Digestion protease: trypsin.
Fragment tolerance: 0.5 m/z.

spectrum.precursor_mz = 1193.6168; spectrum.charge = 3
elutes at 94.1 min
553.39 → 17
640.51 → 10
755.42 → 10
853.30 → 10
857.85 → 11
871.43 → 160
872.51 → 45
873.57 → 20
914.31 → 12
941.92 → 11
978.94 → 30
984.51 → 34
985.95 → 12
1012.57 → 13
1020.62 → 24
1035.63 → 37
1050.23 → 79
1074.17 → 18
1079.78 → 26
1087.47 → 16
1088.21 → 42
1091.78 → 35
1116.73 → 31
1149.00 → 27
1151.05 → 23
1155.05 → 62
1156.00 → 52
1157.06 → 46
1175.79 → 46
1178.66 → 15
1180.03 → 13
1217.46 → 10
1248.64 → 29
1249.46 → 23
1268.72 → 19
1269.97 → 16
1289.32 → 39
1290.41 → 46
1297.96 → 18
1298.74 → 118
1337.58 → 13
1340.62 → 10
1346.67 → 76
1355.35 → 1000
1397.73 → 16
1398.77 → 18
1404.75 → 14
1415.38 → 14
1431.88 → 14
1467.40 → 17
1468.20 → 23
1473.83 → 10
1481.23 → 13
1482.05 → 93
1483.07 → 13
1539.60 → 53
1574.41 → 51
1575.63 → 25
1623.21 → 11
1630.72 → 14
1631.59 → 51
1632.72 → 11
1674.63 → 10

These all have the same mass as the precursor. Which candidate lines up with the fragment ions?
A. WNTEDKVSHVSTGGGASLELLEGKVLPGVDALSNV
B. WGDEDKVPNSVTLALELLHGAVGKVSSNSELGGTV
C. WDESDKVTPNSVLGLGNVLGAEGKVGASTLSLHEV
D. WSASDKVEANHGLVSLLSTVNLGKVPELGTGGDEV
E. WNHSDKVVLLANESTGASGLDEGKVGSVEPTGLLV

Answer A: WNTEDKVSHVSTGGGASLELLEGKVLPGVDALSNV.

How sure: very high
Assigned peaks: 871.43 y9+; 1574.41 b31++; 1175.79 b23-H2O++; 872.51 y9+ iso1; 1289.32 b25-H2O++; 1091.78 b21++; 984.51 y10+; 1248.64 b24++